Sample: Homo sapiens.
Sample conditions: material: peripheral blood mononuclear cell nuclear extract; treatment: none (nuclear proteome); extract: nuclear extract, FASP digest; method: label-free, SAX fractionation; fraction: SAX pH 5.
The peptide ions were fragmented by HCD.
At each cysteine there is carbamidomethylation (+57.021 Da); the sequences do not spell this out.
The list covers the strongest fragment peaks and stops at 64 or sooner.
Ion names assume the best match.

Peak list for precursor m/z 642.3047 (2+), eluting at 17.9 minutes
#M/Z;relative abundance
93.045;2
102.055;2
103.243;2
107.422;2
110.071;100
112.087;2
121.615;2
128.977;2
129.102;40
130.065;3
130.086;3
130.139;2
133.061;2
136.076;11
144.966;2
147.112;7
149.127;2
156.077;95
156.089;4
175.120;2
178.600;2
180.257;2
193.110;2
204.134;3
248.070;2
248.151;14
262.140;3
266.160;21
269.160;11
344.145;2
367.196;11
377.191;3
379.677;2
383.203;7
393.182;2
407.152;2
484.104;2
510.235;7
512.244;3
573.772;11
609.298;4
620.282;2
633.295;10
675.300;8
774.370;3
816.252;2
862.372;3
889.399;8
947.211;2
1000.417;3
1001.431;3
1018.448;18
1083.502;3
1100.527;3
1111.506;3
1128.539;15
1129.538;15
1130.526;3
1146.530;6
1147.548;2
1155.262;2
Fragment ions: 156.077 [y1 +H], 269.160 [y2 +L], 383.203 [y3 +N], 512.244 [y4 +E], 675.300 [y5 +Y], 774.370 [y6 +V], 889.399 [y7 +D], 1018.448 [y8 +E], 1146.530 [y9 +K], 573.772 [y9++], 266.160 [b2 +HK], 510.235 [b4 +ED], 609.298 [b5 +V], 1128.539 [b9], 1001.431 [y8-NH3], 248.151 [b2-H2O], 377.191 [b3-H2O], 1111.506 [b9-NH3], 1100.527 [a9], 633.295 [parent-H2O++], 344.145 [int(EDV)], 407.152 [int(YEN)], 102.055 [imm E], 110.071 [imm H], 136.076 [imm Y], 1129.538 [b9 M+1]
Candidate: HKEDVYENLH (0.99)
Precursor error: +0.5 ppm; Bond coverage: 9 of 9; Protein: Tyrosine-protein phosphatase non-receptor type 6 (PTPN6, P29350); Species: Homo sapiens; Order not fixed by the main ion series: none